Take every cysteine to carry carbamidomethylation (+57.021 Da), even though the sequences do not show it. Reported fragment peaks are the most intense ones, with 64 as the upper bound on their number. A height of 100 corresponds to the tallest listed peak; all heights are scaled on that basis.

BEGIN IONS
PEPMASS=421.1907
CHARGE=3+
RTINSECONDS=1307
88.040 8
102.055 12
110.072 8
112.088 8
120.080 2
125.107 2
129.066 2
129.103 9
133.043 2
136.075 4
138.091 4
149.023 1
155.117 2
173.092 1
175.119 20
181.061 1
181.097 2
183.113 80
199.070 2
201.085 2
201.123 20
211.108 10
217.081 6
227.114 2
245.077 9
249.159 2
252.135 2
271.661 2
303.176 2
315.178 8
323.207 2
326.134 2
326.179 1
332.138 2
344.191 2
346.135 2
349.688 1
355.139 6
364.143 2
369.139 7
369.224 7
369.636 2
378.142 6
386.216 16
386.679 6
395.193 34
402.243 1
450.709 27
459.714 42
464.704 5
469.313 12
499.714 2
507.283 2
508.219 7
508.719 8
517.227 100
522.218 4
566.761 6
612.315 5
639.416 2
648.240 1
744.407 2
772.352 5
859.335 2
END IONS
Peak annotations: 175.119 y1 +R, 386.216 y3 +PN, 271.661 y4²⁺ +R, 315.178 y5²⁺ +S, 395.193 y6²⁺ +C, 459.714 y7²⁺ +E, 517.227 y8²⁺ +D, 566.761 y9²⁺ +V, 612.315 y5-NH3, 772.352 y6-NH3, 386.679 y6-NH3²⁺, 450.709 y7-H2O²⁺, 508.219 y8-H2O²⁺, 508.719 y8-NH3²⁺, 211.108 b2-H2O, 326.134 b3-H2O, 102.055 a1, 201.123 a2, 217.081 DE-CO internal, 245.077 DE internal, 88.040 imm D, 112.088 imm R-NH3, 133.043 imm C(cam)
ID: EVDECSRPNR (99%)
Molecular formula: C48H80N18O20S; Theoretical neutral mass: 1260.5517 Da; Error: -1.1 ppm; Share of listed intensity explained: 64%; Cleavages seen: 8 of 9; Protein: Bone morphogenetic protein 1 (Bmp1, P98063); Organism: Mus musculus; Precursor neutral mass: 1260.550 Da

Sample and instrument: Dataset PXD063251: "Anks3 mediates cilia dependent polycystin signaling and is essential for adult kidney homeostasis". Species: Mus musculus. Sample conditions: strain: Pkd1 flox/flox; Pax8rtTA; TetOCre; material: primary kidney cell culture; extract: anti-Anks3 immunoprecipitate, 75 kDa gel band. Enzymatic digestion was performed using trypsin. Note that the instrument was Q Exactive Plus.